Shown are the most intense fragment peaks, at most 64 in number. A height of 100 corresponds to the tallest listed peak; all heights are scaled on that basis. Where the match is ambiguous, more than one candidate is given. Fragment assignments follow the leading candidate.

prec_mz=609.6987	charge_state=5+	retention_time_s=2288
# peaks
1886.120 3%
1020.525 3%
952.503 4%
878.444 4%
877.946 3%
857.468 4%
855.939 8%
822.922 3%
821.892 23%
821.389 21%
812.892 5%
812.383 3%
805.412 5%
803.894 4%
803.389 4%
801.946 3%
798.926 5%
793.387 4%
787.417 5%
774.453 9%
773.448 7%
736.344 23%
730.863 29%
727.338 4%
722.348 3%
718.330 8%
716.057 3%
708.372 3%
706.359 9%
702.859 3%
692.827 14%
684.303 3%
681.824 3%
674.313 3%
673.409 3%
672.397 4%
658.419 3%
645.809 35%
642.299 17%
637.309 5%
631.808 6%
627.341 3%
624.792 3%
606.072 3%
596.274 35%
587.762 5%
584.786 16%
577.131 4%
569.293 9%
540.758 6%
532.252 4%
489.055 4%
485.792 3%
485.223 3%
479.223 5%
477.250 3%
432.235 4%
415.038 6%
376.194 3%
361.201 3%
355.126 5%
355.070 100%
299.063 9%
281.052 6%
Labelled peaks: 361.201: y2 +WR; 432.235: y3 +A; 569.293: y4 +H; 706.359: y5 +H; 805.412: y6 +V; 952.503: y7 +F; 584.786: y9²⁺ +SE; 642.299: y10²⁺ +D; 692.827: y11²⁺ +T; 736.344: y12²⁺ +S; 821.389: y14²⁺ +GL; 877.946: y15²⁺ +L; 532.252: b9²⁺; 596.274: b10²⁺ +Q; 645.809: b11²⁺ +V; 730.863: b13²⁺ +LG; 787.417: b14²⁺ +L; 684.303: y11-NH3²⁺; 727.338: y12-H2O²⁺; 812.383: y14-H2O²⁺; 812.892: y14-NH3²⁺; 587.762: b10-NH3²⁺; 722.348: b13-NH3²⁺; 821.892: y14²⁺ 13C; 878.444: y15²⁺ 13C
Candidates, best first:
1. NKDFTDRDAQVLGLSTDSEFVHHAWR (99%)
Molecular formula: C133H198N40O43
From protein: Alkyl hydroperoxide reductase C (ahpC, Q1DC07)
Taxon: Myxococcus xanthus
Measured neutral mass: 3043.457 Da

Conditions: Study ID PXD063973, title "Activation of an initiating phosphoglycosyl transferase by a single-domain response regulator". Species sampled: Myxococcus xanthus DK 1622. Sample conditions: strain: DK1622 background; material: cells. The protease here was trypsin. Instrument and fragmentation method: Orbitrap Exploris 480, HCD.